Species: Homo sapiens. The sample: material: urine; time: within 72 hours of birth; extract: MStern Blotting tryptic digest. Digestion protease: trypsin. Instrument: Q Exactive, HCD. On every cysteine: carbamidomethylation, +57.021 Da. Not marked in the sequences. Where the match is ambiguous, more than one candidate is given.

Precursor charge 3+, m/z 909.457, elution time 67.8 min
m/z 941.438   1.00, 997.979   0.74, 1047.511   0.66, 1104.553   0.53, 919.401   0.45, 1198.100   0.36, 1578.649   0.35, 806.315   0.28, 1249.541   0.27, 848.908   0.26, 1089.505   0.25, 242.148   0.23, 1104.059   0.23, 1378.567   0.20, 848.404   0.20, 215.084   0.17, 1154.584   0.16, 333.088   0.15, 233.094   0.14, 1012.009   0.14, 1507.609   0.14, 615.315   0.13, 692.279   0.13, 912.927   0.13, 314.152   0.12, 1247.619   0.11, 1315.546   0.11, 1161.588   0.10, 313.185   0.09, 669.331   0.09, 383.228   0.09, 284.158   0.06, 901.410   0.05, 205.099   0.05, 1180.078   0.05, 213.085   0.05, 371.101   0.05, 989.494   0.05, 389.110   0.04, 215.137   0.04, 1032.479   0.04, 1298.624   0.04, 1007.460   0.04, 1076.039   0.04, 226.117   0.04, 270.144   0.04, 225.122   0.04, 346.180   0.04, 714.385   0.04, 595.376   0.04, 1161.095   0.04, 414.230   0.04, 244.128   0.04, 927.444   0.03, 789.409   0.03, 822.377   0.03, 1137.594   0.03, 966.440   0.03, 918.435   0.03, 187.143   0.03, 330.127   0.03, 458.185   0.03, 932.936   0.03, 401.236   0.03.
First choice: MTVSTLVLGEGATEAEISMTSTRWR
Probability: 0.90
Alternatives: none
Elemental formula: C115H192N32O40S2
Backbone bonds with an ion: 11 of 24
Source protein: Protein AMBP (AMBP, P02760)
Protein positions: 63-87
Species: Homo sapiens
Measured neutral mass: 2725.349 Da
Order taken from the database: M1-T2, G11-E14, A15-E16, I17-R25
Explained peaks:
int(TL-28): 187.143
a2: 205.099
b2-18: 215.084
int(TL): 215.137
b2: 233.094
b3-18: 314.152
int(EAE): 330.127
int(VSTL): 401.236
b6-18: 615.315
y11(2+): 669.331
b7-18: 714.385
y15(2+): 848.404
y15(2+) iso1: 848.908
y16(2+): 912.927
y17-17(2+): 932.936
y17(2+): 941.438
y18(2+): 997.979
y8-17: 1007.460
y19(2+): 1047.511
y20(2+): 1104.059
y20(2+) iso1: 1104.553
y9: 1137.594
y21(2+): 1154.584
y22(2+): 1198.100
y23(2+): 1247.619